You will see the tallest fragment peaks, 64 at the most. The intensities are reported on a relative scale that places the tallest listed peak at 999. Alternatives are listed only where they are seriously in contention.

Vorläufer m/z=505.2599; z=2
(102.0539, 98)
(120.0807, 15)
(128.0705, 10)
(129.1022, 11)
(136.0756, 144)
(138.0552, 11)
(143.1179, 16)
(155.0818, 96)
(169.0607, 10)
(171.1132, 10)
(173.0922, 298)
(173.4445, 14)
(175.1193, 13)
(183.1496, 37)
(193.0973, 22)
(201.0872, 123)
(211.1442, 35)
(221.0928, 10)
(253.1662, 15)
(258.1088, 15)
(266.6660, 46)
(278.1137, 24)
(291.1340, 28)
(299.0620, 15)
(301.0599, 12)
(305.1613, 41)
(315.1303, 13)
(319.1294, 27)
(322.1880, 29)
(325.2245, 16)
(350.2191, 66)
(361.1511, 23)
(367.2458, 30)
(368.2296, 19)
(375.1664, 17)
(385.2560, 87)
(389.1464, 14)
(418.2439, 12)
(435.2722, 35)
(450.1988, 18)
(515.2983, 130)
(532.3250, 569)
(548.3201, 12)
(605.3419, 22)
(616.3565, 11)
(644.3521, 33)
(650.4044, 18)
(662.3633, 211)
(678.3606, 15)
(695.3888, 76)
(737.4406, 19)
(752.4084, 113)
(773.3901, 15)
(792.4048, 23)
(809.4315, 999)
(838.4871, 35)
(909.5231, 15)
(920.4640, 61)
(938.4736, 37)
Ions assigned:
ion	m/z
immonium E	102.0539
immonium F	120.0807
immonium Y	136.0756
a2	173.0922
internal-PL-CO	183.1496
internal-GY-CO	193.0973
b2	201.0872
internal-PL	211.1442
internal-GY	221.0928
b3	258.1088
y4^2+	266.6660
internal-GGY	278.1137
y2-NH3	305.1613
b4	315.1303
y2	322.1880
internal-PLR	367.2458
internal-GGYP	375.1664
y3-NH3	418.2439
y3	435.2722
y4-NH3	515.2983
y4	532.3250
y5-NH3	678.3606
y5	695.3888
y6	752.4084
y7-NH3	792.4048
y7	809.4315
y8-H2O	920.4640
y8	938.4736
Match: AEGGYPLRF
Probability correct: 0.99
Modifications: none
Formula: C47H68N12O13
Monoisotopic mass: 1008.5029 Da
Precursor mass error: +2.3 ppm
Share of listed intensity explained: 77%
Protein's organism: Homo sapiens
Observed mass: 1008.505 Da
Residues whose order the peaks leave open: R8-F9

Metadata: Derived from Homo sapiens. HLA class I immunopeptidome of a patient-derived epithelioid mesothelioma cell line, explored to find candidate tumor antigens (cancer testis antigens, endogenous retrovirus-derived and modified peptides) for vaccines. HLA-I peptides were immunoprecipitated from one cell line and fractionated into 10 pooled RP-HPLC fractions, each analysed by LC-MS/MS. The analysis was done without digesting the sample with a protease. Recorded on Orbitrap Fusion.